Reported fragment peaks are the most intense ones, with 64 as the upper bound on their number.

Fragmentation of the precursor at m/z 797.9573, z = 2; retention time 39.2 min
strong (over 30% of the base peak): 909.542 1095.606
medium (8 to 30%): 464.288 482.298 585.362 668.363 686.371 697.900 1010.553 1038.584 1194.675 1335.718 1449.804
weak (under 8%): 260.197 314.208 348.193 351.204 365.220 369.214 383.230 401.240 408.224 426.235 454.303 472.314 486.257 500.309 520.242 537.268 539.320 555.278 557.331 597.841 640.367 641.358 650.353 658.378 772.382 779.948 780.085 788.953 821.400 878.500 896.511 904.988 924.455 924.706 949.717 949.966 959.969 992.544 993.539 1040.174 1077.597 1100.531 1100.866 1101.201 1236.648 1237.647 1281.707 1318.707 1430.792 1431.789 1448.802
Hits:
- SILSVGEPLNPEVIK (0.99)
Modifications: none | Elemental formula: C72H123N17O23 | Theoretical neutral mass: 1593.8978 Da | Precursor mass error: +1.4 ppm | Backbone bonds with an ion: 11 of 14 | Order not shown by the fragments: S1-I2, P8-L9, P11-E12
Annotation: 260.197 = y2, 314.208 = b3, 383.230 = b4-H2O, 401.240 = b4, 472.314 = a5, 482.298 = b5-H2O, 500.309 = b5, 539.320 = b6-H2O, 557.331 = b6, 585.362 = y5, 597.841 = y11 2+, 641.358 = y12 2+, 650.353 = int. PLNPEV, 658.378 = a7, 668.363 = b7-H2O, 686.371 = b7, 697.900 = y13 2+, 788.953 = precursor-H2O 2+, 878.500 = b9-H2O, 896.511 = b9, 909.542 = y8, 992.544 = b10-H2O, 993.539 = b10-H2O M+1, 1010.553 = b10, 1038.584 = y9, 1077.597 = y10-H2O, 1095.606 = y10, 1194.675 = y11, 1236.648 = b12, 1237.647 = b12 M+1, 1281.707 = y12, 1335.718 = b13, 1430.792 = b14-H2O, 1431.789 = b14-H2O M+1, 1448.802 = b14, 1449.804 = b14 M+1

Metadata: The sample originates from Staphylococcus aureus. Sample conditions: strain: USA300 JE2; material: cells; medium: tryptic soy agar with 100 mM MgCl2; time: 24 h growth; extract: streptavidin enrichment of probe-labelled proteins. The enzyme used for digestion was trypsin. The spectra come from LTQ Orbitrap, and fragmentation was by CID.